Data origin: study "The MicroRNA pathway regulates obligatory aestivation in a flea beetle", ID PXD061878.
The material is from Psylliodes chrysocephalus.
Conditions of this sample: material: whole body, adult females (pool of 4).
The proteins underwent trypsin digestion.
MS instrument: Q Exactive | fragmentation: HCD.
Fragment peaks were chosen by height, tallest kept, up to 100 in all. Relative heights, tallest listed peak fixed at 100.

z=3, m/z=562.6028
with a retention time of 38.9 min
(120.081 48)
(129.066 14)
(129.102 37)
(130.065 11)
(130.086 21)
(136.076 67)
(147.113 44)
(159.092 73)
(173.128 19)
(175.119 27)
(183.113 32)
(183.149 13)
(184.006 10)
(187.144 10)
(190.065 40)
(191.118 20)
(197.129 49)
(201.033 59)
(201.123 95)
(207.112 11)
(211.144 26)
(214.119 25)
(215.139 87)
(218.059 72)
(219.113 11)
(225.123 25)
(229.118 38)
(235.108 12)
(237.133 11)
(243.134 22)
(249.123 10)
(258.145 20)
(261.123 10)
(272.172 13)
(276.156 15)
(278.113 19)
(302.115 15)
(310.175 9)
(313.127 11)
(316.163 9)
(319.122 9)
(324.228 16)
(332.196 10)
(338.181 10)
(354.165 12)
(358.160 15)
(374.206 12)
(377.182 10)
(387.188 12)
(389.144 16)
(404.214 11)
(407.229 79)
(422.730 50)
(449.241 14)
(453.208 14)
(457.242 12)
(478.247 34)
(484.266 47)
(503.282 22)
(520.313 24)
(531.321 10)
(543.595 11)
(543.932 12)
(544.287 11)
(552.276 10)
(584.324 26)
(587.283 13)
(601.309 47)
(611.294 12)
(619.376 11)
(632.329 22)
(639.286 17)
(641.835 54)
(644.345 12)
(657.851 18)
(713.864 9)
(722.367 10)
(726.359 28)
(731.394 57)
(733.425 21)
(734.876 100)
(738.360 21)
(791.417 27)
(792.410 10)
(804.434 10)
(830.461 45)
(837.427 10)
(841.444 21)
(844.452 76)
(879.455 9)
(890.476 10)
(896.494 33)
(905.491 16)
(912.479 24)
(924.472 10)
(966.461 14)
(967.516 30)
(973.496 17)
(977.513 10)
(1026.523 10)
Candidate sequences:
* GC(cam)WDSLHVVEVQEK - 99%
PTMs: carbamidomethylation on C2
Calculated mass: 1684.7879 Da
Error: -0.8 ppm
Explained intensity: 33%
Bonds covered: 12 of 13
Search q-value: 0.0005
From protein: F-actin-capping protein subunit beta (PSYICH_LOCUS14415, A0A9P0GHR2)
Residues: 145-158
Species: Psylliodes chrysocephalus
Matched peaks: 129.102 (y1-H2O); 130.086 (y1-NH3); 147.113 (y1); 159.092 (Imm-W); 190.065 (a2); 218.059 (b2); 258.145 (y2-H2O); 276.156 (y2); 338.181 (int. SLH); 387.188 (y3-NH3); 389.144 (int. WDS); 404.214 (y3); 453.208 (int. DSLH); 484.266 (y8++); 503.282 (y4); 543.595 (y13+++); 543.932 (y13+++ iso1); 584.324 (y10++); 632.329 (y5); 641.835 (y11++); 726.359 (y12-NH3++); 731.394 (y6); 734.876 (y12++); 830.461 (y7); 967.516 (y8)